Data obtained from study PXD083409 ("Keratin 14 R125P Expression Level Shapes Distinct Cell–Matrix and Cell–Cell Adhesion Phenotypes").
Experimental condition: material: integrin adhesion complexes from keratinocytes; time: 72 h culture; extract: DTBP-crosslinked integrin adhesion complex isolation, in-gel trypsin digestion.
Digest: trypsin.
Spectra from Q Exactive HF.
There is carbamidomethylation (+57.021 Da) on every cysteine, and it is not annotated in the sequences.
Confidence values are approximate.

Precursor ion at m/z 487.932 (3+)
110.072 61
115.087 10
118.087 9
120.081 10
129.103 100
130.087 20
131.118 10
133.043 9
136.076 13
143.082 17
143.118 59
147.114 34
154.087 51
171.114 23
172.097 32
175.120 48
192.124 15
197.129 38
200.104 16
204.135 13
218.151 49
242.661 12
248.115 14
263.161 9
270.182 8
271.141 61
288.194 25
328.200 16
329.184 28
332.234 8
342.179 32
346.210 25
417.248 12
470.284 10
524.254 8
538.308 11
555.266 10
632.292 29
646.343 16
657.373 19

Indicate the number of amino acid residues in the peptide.
Residue count: 13.

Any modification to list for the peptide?
No modifications to list.

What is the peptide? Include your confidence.
  AVSEHQLLHDKGK - 0.99

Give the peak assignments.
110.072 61 H immonium
115.087 10 ?
118.087 9 ?
120.081 10 ?
129.103 100 y1-H2O
130.087 20 y1-NH3
131.118 10 ?
133.043 9 ?
136.076 13 ?
143.082 17 ?
143.118 59 a2
147.114 34 y1
154.087 51 ?
171.114 23 b2
172.097 32 ?
175.120 48 ?
192.124 15 ?
197.129 38 ?
200.104 16 ?
204.135 13 y2
218.151 49 ?
242.661 12 ?
248.115 14 ?
263.161 9 ?
270.182 8 ?
271.141 61 ?
288.194 25 ?
328.200 16 ?
329.184 28 ?
332.234 8 y3
342.179 32 ?
346.210 25 ?
417.248 12 ?
470.284 10 ?
524.254 8 b5
538.308 11 y9(2+)
555.266 10 ?
632.292 29 ?
646.343 16 y11(2+)
657.373 19 ?

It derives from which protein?
Parathyroid hormone-related protein (PTHLH, P12272), residues 37 to 49.